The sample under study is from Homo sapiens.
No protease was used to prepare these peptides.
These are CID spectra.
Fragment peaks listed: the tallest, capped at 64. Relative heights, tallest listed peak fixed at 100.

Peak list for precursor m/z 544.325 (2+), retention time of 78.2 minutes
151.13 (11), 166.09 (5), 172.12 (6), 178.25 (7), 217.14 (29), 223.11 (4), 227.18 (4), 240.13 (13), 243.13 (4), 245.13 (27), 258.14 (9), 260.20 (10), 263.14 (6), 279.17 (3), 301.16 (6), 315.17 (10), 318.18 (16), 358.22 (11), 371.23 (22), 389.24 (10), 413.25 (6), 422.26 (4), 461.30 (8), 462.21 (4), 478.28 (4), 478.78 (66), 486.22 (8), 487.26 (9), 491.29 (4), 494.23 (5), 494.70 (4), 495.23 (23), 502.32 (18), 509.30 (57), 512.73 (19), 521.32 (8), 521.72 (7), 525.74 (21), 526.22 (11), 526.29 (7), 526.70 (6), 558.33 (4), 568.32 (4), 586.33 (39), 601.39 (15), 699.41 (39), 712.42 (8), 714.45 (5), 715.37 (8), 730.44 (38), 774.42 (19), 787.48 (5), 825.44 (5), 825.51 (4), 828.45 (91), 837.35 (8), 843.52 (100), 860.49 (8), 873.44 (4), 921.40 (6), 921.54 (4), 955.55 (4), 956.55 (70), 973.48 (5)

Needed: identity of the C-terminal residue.
L/I (leucine or isoleucine).

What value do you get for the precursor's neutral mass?
1086.635 Da = 2 × (m/z − 1.00728).

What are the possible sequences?
MLIEVIEKL - 99%

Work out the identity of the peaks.
260.20 → y2
389.24 → y3
502.32 → y4
601.39 → y5
730.44 → y6
843.52 → y7
422.26 → y7++
245.13 → b2
358.22 → b3
487.26 → b4
586.33 → b5
699.41 → b6
828.45 → b7
956.55 → b8
478.78 → b8++
371.23 → y3-H2O
712.42 → y6-H2O
825.51 → y7-H2O
413.25 → y7-H2O++
568.32 → b5-H2O
217.14 → a2
558.33 → a5
227.18 → int(LI)
240.13 → int(EK-H2O)
243.13 → int(IE)
258.14 → int(EK)

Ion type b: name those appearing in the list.
b2, b3, b4, b5, b6, b7 and b8.

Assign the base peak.
Identity of m/z 843.52: y7 - the last 7 residues (IEVIEKL), charge 1+.

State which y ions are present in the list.
y2, y3, y4, y5, y6 and y7.

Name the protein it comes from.
AP-3 complex subunit beta-1 (AP3B1, O00203), residues 187 to 195.